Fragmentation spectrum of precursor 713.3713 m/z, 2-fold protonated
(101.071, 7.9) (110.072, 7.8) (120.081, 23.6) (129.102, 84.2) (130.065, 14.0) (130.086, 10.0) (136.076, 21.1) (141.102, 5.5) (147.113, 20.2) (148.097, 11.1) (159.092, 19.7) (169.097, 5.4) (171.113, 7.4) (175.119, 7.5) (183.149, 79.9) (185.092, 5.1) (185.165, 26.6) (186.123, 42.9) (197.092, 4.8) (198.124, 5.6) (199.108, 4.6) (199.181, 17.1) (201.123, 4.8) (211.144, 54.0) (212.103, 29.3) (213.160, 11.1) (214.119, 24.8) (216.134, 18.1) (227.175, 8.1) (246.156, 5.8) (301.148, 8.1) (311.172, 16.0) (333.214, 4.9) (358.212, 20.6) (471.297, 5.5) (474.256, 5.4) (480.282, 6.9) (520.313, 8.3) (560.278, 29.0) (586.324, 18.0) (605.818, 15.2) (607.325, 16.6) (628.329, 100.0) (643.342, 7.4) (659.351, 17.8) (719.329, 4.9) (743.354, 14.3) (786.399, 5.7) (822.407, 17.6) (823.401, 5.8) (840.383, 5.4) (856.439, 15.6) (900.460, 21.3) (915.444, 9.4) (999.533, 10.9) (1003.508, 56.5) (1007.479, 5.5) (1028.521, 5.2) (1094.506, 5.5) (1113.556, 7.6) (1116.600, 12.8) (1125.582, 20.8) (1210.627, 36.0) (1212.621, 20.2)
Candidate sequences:
* NVSPLEEYSFIK: probable
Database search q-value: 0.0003 | Neutral mass: 1424.728 Da | Order taken from the database: N1-V2, E7-I11
Explained peaks:
120.081,Imm-F
129.102,y1-H2O
130.086,y1-NH3
136.076,Imm-Y
147.113,y1
186.123,a2
197.092,b2-NH3
214.119,b2
301.148,b3
786.399,y6
915.444,y7
1028.521,y8
1125.582,y9
1212.621,y10
Apparently also in the isolation window: LVPIFLDPGPTEK (2+), giving b2 213.160, y4 474.256, y6 628.329, y7 743.354, y8 856.439, y9 1003.508

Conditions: Species sampled: Arabidopsis thaliana. Conditions of this sample: material: seedlings; time: 8 days growth, 6 h biotin labelling; medium: liquid medium; extract: streptavidin-purified biotinylated proteins, on-bead trypsin digest. Proteolysis: trypsin. Tandem mass spectra were obtained on Q Exactive Plus.